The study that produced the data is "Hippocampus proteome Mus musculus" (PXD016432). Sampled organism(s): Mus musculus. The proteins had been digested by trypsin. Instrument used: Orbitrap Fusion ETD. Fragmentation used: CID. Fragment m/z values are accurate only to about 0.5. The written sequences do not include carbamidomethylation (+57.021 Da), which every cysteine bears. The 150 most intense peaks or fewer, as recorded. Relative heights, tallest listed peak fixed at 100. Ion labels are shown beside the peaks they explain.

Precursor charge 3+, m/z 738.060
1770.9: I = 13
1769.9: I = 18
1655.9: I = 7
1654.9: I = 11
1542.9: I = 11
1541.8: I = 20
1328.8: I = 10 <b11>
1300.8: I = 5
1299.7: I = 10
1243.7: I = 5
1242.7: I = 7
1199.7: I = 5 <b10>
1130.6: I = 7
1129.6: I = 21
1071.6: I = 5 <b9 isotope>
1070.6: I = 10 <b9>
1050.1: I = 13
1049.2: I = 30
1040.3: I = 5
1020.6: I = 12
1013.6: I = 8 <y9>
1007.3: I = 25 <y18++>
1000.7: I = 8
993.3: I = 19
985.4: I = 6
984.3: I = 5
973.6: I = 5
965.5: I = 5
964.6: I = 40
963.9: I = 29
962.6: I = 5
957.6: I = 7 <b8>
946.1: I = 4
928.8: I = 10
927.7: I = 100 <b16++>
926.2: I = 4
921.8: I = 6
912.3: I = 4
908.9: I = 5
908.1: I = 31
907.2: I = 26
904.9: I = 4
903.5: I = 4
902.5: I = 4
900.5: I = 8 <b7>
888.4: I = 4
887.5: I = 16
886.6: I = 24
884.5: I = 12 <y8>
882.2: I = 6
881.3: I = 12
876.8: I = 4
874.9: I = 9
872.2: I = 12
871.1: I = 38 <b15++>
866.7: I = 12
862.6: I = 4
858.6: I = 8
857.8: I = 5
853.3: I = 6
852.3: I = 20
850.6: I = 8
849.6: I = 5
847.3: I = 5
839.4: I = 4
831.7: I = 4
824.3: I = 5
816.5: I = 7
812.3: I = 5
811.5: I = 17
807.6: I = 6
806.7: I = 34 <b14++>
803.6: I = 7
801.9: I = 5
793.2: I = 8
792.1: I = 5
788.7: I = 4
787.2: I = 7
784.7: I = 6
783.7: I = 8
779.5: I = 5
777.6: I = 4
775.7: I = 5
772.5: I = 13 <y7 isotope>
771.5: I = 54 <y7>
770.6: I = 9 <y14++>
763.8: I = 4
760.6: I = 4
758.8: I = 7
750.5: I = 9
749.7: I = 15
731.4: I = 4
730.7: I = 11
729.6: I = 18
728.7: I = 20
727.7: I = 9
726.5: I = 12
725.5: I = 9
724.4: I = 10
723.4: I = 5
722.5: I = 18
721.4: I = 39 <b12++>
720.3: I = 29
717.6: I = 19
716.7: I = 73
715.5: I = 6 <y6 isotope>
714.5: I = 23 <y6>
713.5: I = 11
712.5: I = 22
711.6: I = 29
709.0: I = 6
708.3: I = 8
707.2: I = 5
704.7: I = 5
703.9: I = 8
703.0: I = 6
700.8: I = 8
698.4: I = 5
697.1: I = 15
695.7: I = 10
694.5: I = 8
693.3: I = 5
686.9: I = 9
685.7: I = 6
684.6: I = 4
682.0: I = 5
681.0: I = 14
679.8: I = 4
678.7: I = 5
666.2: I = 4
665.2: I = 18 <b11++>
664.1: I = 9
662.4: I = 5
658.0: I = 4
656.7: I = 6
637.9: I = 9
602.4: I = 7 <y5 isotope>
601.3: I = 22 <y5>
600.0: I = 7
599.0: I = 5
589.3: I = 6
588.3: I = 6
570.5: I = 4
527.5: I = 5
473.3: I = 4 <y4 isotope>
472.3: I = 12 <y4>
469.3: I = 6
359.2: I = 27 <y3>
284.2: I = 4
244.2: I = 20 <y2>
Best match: [+43.0058]-RPFTQNLGLEELGIELDPK
Probability correct: 55%
Runners-up: other, 45%
Precursor neutral mass: 2211.158 Da